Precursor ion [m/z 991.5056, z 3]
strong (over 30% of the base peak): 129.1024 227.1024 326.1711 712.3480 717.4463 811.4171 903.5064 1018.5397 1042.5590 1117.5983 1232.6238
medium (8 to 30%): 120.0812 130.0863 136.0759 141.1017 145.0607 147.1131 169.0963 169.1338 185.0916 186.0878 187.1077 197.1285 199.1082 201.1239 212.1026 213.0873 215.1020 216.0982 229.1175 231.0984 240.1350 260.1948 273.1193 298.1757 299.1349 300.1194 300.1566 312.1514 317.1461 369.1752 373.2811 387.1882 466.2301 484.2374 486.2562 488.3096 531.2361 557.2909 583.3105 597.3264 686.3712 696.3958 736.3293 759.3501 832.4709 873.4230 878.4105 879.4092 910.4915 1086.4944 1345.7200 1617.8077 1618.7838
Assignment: VPEVSALDVSQTESGQLDVDADTKDLLK (99%)
Elemental formula: C126H210N32O50
Theoretical neutral mass: 2971.4874 Da
Precursor mass error: +2.6 ppm
Matched intensity: 74%
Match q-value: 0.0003
Neutral mass: 2971.495 Da
Assignments:
129.1024 y1-H2O
130.0863 y1-NH3
145.0607 internal-SG
147.1131 y1
169.0963 internal-VS-H2O
169.1338 a2
186.0878 internal-GQ
187.1077 internal-VS
197.1285 b2
199.1082 internal-PE-CO
201.1239 internal-EV-CO
213.0873 internal-TE-H2O
215.1020 internal-DV
216.0982 internal-SQ
227.1024 internal-PE
229.1175 internal-EV
231.0984 internal-TE
260.1948 y2
273.1193 internal-SGQ
298.1757 a3
299.1349 internal-SQT-H2O
300.1566 internal-ALD
317.1461 internal-SQT
326.1711 b3
373.2811 y3
387.1882 internal-EVSA
484.2374 internal-PEVSA
488.3096 y4
583.3105 b6
597.3264 internal-PEVSAL
696.3958 b7
717.4463 y6
811.4171 b8
832.4709 y7
903.5064 y8
910.4915 b9
1018.5397 y9
1117.5983 y10
1232.6238 y11
1345.7200 y12
1617.8077 y15

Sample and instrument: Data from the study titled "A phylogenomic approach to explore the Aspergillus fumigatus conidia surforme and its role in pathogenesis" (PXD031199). Sample details: material: conidial surface peptides (trypsin shaving); medium: potato dextrose agar. Protease for the digest: trypsin. The instrument used was Q Exactive HF.